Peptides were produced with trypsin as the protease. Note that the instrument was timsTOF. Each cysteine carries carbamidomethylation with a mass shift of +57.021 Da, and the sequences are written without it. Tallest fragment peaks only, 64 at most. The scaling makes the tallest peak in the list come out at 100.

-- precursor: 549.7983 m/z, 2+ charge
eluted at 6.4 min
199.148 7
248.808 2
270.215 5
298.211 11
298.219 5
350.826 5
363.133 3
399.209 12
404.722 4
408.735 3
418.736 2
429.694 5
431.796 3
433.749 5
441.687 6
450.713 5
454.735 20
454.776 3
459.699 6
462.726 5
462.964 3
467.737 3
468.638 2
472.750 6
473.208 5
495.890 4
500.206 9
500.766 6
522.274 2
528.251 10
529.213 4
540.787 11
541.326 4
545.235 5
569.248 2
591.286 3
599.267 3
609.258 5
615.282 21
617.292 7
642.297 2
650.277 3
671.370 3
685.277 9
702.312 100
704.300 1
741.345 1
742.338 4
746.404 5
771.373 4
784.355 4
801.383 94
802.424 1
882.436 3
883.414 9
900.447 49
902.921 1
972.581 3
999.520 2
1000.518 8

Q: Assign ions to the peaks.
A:
702.312 → y6
801.383 → y7
900.447 → y8
615.282 → y5
399.209 → y3
540.787 → p-H2O 2+
298.211 → b3
528.251 → y4
270.215 → a3
784.355 → y7-NH3
882.436 → y8-H2O
999.520 → y9

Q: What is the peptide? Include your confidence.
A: VVVVSSESHR
Est. probability: 99%

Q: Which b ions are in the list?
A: b3.